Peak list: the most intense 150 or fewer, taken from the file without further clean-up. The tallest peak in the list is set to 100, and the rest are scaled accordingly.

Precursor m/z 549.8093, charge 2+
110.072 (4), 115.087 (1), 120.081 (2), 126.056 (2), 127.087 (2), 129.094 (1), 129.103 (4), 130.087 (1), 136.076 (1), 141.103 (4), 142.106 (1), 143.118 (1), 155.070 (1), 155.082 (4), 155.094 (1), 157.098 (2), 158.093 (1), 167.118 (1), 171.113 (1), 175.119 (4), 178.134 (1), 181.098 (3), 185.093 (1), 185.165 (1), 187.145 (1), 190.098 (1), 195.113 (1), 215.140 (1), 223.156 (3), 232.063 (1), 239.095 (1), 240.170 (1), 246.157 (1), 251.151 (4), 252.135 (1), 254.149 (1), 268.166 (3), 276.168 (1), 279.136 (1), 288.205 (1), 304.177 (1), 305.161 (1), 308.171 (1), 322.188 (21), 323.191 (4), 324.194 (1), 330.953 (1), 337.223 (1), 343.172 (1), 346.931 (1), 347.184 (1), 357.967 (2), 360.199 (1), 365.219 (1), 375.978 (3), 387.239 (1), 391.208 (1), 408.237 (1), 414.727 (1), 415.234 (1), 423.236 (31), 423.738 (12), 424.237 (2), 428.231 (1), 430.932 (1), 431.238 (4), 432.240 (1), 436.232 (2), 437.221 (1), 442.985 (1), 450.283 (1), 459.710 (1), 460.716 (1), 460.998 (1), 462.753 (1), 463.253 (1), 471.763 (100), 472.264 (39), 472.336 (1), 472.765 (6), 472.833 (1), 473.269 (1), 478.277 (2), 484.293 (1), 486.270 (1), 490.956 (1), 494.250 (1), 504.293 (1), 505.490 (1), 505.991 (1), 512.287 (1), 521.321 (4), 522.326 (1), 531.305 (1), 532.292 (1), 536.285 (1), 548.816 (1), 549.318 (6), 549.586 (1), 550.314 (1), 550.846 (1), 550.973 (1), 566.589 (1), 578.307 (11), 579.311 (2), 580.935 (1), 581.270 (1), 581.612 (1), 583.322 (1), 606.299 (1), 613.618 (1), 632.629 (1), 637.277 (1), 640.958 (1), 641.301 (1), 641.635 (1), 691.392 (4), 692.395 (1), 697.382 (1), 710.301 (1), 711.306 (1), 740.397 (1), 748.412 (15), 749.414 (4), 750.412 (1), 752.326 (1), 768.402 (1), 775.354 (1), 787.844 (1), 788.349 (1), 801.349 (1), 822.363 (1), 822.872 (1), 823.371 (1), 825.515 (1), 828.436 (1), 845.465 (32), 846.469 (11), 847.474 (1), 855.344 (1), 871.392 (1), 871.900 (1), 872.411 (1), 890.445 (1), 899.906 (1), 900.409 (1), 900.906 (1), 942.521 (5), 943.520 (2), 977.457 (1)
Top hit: GVPPGLFANAR, almost certain
Theoretical neutral mass: 1097.5982 Da; Intensity explained: 74%; Bonds covered: 9 of 10; Residues the ladder does not order: G1-V2
Assignments: 120.08 imm(F), 127.09 PG-CO internal, 129.10 a2, 143.12 GL-CO internal, 155.08 PG internal, 157.10 b2, 158.09 y1-NH3, 167.12 PP-CO internal, 171.11 GL internal, 175.12 y1, 195.11 PP internal, 246.16 y2, 252.14 PPG internal, 254.15 b3, 268.17 PGL internal, 343.17 y3-NH3, 360.20 y3, 365.22 PPGL internal, 414.73 y8-NH3²⁺, 415.23 PGLF internal, 423.24 y8²⁺, 423.74 y8²⁺ M+1, 424.24 y8²⁺ M+2, 431.24 y4, 432.24 y4 M+1, 463.25 y9-NH3²⁺, 471.76 y9²⁺, 472.26 y9²⁺ M+1, 472.77 y9²⁺ M+2, 473.27 y9²⁺ M+3, 486.27 PGLFA internal, 512.29 PPGLF internal, 578.31 y5, 579.31 y5 M+1, 583.32 PPGLFA internal, 691.39 y6, 692.40 y6 M+1, 748.41 y7, 749.41 y7 M+1, 750.41 y7 M+2, 828.44 y8-NH3, 845.47 y8, 846.47 y8 M+1, 847.47 y8 M+2, 942.52 y9, 943.52 y9 M+1

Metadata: The sample was sourced from Homo sapiens. Peptides were fragmented with HCD.